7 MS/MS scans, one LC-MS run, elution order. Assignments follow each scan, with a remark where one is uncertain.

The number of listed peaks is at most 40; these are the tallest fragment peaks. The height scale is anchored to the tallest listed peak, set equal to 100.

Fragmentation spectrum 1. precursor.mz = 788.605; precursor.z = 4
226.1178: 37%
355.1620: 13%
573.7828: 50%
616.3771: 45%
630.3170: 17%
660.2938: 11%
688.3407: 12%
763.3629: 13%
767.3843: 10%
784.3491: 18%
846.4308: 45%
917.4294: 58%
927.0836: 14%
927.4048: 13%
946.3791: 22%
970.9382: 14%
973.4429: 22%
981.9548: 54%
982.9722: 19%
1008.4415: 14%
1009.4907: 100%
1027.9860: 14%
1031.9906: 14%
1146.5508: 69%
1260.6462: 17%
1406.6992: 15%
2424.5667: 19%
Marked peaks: 616.38 y(5); 846.43 y(7); 1009.49 y(8); 1146.55 y(9); 573.78 y(9)++; 630.32 y(10)++; 917.43 y(16)++; 981.95 y(17)++; 660.29 b(6); 946.38 b(10); 973.44 y(17)-NH3++; 226.12 b(2)-H2O; 355.16 b(3)-H2O
Candidates:
* KDEATDGGGDNKEGEDSSVIHYDDKAIER at M+1 | 60%
* KDEATDGGGDN[+0.9840]KEGEDSSVIHYDDKAIER | 30%
A deamidated peptide is hard to tell from a heavier isotope of the unmodified one.
Observed mass: 3150.391 Da (M+1 peak)

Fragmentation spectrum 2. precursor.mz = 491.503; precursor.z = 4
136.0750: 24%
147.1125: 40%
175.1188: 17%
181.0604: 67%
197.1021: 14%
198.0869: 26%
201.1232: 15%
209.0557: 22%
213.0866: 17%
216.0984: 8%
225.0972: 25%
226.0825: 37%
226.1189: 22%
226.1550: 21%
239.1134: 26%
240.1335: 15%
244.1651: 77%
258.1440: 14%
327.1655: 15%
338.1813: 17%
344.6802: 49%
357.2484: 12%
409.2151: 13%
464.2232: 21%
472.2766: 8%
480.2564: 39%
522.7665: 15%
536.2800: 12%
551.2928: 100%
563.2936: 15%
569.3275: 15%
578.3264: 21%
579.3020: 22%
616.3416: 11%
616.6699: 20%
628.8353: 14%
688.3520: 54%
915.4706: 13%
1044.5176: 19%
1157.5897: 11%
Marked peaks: 175.12 y(1); 338.18 y(2); 409.22 y(3); 480.26 y(4); 551.29 y(5); 688.35 y(6); 344.68 y(6)++; 915.47 y(8); 1044.52 y(9); 522.77 y(9)++; 1157.59 y(10); 579.30 y(10)++; 628.84 y(11)++; 225.10 b(2)-H2O; 226.08 b(2)-NH3; 226.12 int PQ; 239.11 int TH; 327.17 int PQT; 464.22 int PQTH; 563.29 int PQTHV; 136.08 Imm-Y
Candidates:
* QNPQTHVIENLHAAAYR at M+1 | 90%
Cleavages seen: 10 of 16
Observed mass: 1961.983 Da (M+1 peak)

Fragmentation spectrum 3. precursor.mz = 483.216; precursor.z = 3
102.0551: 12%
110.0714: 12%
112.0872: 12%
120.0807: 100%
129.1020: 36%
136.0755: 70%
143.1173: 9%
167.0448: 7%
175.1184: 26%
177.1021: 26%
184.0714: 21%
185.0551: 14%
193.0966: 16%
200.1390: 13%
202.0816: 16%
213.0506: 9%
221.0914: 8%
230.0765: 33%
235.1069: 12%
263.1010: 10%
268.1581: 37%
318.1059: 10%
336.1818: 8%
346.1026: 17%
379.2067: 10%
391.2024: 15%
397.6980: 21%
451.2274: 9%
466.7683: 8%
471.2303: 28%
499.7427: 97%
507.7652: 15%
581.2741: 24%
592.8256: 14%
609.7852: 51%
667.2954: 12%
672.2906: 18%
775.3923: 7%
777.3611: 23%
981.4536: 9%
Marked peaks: 175.12 y(1); 379.21 y(3); 268.16 y(4)++; 397.70 y(7)++; 471.23 y(8)++; 499.74 y(9)++; 581.27 y(10)++; 609.79 y(11)++; 667.30 y(12)++; 230.08 b(2); 777.36 y(7)-NH3; 981.45 y(9)-NH3; 213.05 b(2)-NH3; 202.08 a(2); 193.10 int GY-CO; 221.09 int GY; 112.09 Imm-R-NH3; 120.08 Imm-F; 136.08 Imm-Y
Candidates:
* NDGYGFGSDRFGR | 99%
Cleavages seen: 9 of 12
Observed mass: 1446.626 Da

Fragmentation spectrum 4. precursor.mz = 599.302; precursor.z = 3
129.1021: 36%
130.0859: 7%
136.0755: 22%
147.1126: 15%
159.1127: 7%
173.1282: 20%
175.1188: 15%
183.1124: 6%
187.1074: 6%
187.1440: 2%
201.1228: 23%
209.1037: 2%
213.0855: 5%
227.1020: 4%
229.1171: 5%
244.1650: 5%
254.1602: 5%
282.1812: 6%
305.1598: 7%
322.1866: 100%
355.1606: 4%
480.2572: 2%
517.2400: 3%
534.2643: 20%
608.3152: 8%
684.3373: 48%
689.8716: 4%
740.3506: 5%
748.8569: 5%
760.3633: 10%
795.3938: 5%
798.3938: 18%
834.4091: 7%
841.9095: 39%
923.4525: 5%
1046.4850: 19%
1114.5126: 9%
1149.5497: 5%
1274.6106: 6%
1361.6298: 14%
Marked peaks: 175.12 y(1); 322.19 y(2); 534.26 y(4); 760.36 y(6); 1114.51 y(9); 684.34 y(11)++; 748.86 y(12)++; 798.39 y(13)++; 841.91 y(14)++; 201.12 b(2); 305.16 y(2)-NH3; 517.24 y(4)-NH3; 740.35 y(12)-NH3++; 183.11 b(2)-H2O; 282.18 b(3)-H2O; 173.13 a(2); 159.11 int SV-CO; 187.11 int SV; 213.09 int PD; 227.10 int EP; 229.12 int VE; 254.16 int PR; 355.16 int PEQ; 480.26 int EPRP; 608.32 int PRPEQ
Candidates:
* ISVEPRPEQPEPDFR | 99%
Cleavages seen: 9 of 14
Observed mass: 1794.884 Da

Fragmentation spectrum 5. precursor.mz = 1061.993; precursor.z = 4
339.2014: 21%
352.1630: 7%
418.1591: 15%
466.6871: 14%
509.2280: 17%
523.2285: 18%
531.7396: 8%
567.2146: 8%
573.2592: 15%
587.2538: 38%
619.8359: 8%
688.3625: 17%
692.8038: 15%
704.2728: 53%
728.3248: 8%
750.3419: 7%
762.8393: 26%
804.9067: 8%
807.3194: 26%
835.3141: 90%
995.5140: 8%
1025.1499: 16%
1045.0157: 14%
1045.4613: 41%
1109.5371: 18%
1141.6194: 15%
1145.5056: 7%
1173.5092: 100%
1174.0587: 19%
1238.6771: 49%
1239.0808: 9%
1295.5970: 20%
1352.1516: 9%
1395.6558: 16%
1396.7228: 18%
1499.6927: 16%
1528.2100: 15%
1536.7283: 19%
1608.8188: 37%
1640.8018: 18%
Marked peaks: 688.36 y(7); 1141.62 y(11); 1238.68 y(12); 619.84 y(12)++; 1608.82 y(16); 804.91 y(16)++; 1045.02 y(21)++; 1109.54 y(22)++; 1174.06 y(23)++; 1295.60 y(25)++; 1352.15 y(26)++; 1395.66 y(27)++; 1536.73 y(30)++; 567.21 b(5); 704.27 b(6); 835.31 b(7); 418.16 b(7)++; 466.69 b(8)++; 1045.46 b(9); 523.23 b(9)++; 1173.51 b(10); 587.25 b(10)++; 692.80 b(12)++; 728.32 b(13)++; 1528.21 y(30)-NH3++; 762.84 b(14)-H2O++; 807.32 a(7); 1145.51 a(10); 339.20 int PLQ
Candidates:
* [+42.0106]-SENHGHMPLQPNASLNEEEGTQGHPDGTPPKLDTANGTPK | 90%
Cleavages seen: 17 of 39
Observed mass: 4243.943 Da

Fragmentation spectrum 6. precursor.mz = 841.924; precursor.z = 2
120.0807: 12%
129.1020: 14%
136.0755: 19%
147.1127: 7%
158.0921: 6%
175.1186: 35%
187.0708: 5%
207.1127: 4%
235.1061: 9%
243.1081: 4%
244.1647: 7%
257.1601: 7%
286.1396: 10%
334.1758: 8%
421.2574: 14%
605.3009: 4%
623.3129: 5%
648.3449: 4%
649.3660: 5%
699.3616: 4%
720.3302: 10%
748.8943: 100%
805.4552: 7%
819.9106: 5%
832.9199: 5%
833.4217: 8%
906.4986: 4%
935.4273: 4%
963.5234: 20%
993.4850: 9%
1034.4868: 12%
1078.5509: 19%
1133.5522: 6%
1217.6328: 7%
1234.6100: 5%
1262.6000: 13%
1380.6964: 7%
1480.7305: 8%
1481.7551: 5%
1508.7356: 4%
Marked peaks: 175.12 y(1); 421.26 y(3); 649.37 y(5); 805.46 y(7); 906.50 y(8); 963.52 y(9); 1078.55 y(10); 699.36 y(12)++; 748.89 y(13)++; 187.07 b(2); 286.14 b(3); 605.30 b(5); 720.33 b(6); 935.43 b(9); 1034.49 b(10); 1133.55 b(11); 1262.60 b(12); 1508.74 b(14); 158.09 y(1)-NH3; 257.16 y(2)-NH3; 1217.63 y(11)-NH3; 1380.70 y(12)-NH3; 1234.61 a(12); 832.92 precursor-H2O++; 833.42 precursor-NH3++; 120.08 Imm-F; 136.08 Imm-Y
Candidates:
* ADVYRDGTGVVEFVR | 99%
Cleavages seen: 11 of 14
Observed mass: 1681.833 Da

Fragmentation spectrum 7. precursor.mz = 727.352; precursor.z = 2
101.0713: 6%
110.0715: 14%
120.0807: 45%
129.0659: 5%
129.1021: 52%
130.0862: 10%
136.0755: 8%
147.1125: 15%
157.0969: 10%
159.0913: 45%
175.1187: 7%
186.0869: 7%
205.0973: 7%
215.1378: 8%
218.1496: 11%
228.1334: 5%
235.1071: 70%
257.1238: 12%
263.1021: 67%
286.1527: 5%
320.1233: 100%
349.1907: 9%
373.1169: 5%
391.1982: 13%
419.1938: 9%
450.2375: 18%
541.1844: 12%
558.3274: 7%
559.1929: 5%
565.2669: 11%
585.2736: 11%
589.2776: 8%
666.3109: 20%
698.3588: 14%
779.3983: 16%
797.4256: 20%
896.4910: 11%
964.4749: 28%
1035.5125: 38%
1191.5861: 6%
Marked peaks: 147.11 y(1); 218.15 y(2); 349.19 y(3); 450.24 y(4); 565.27 y(5); 666.31 y(6); 779.40 y(7); 964.47 y(9); 1035.51 y(10); 263.10 b(2); 320.12 b(3); 419.19 b(4); 129.10 y(1)-H2O; 130.09 y(1)-NH3; 235.11 a(2); 391.20 a(4); 129.07 int AG; 157.10 int GV; 186.09 int GQ; 205.10 int FG; 215.14 int LT; 228.13 int GVA; 257.12 int AGQ; 101.07 Imm-Q; 120.08 Imm-F
Candidates:
* DFGVAGQLTDTMAK | 99%
Cleavages seen: 11 of 13
Observed mass: 1452.689 Da

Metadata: The sample under study is from Homo sapiens. How were the ions fragmented? By HCD.